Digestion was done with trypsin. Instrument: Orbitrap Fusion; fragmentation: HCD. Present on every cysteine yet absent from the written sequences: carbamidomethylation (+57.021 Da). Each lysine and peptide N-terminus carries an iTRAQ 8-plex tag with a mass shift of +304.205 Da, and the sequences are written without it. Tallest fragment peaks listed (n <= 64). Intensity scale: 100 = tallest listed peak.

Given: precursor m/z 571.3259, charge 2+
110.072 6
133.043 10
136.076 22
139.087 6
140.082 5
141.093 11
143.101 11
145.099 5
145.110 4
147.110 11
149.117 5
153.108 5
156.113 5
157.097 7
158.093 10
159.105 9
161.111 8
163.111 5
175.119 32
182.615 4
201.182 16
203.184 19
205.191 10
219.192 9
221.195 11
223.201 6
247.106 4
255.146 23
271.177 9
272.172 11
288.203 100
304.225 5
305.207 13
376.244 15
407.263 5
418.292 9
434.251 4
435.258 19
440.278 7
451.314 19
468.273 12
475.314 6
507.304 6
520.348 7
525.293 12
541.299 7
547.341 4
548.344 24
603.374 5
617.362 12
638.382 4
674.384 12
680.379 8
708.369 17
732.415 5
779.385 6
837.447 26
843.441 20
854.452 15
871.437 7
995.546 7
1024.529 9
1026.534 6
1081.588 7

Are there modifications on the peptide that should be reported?
The answer is no.

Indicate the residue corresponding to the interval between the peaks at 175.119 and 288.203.
The step is 113.084; leucine or isoleucine (L/I) has residue mass 113.084 and matches it.

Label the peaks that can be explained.
- y1+, 175.12
- y2+, 288.20
- y5+, 617.36
- y6+, 674.38
- b1+, 468.27
- b2+, 525.29
- b3+, 638.38
- b5+, 854.45
- y1-NH3+, 158.09
- y2-NH3+, 271.18
- a1+, 440.28
- imm(Y), 136.08

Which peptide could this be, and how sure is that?
YGITDLR
Match confidence: 0.95

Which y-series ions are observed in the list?
y1, y2, y5 and y6.

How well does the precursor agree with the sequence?
The computed m/z is 571.3296; the error is therefore -6.4 ppm.